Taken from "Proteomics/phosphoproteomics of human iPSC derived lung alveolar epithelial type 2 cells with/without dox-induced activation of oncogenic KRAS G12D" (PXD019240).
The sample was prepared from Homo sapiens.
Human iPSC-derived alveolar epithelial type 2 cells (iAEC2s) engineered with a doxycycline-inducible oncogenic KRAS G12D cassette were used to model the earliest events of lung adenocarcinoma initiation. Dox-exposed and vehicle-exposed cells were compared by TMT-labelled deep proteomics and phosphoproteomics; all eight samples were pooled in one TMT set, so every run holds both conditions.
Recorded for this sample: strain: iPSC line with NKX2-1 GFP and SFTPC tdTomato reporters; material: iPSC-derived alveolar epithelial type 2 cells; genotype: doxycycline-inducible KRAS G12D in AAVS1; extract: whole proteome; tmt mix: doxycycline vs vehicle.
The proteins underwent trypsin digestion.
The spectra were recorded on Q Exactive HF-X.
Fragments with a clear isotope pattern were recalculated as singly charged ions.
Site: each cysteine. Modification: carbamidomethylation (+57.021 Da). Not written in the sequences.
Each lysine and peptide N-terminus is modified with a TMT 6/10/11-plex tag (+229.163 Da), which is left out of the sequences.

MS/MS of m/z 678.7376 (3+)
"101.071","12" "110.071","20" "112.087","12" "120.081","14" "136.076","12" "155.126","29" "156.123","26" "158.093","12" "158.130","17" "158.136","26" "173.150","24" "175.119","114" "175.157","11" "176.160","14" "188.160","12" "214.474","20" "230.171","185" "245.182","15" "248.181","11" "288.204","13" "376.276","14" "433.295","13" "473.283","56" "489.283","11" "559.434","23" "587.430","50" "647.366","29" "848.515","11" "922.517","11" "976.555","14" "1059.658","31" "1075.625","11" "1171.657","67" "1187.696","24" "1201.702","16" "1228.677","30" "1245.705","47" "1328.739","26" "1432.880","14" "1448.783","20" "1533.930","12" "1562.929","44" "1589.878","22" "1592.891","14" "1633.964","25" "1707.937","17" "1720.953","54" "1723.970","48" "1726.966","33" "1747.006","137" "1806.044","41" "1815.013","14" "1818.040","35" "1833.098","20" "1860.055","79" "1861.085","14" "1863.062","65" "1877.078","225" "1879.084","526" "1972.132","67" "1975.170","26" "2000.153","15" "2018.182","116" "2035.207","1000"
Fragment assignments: y1 at 175.12 | y2 at 288.20 | y4 at 473.28 | y8 at 1187.70 | b1 at 587.43 | b4 at 976.56 | b5 at 1075.63 | b6 at 1432.88 | b9 at 1747.01 | y1-NH3 at 158.09 | a1 at 559.43 | immonium R-NH3 at 112.09 | whole tag at 230.17
Candidate peptides:
1. KMEEVKEANIR (90%)
Modified residues: only the fixed ones
Formula: C80[13C]12H159N20[15N]3O25S
Intensity explained: 18%
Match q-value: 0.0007
Taxon: Homo sapiens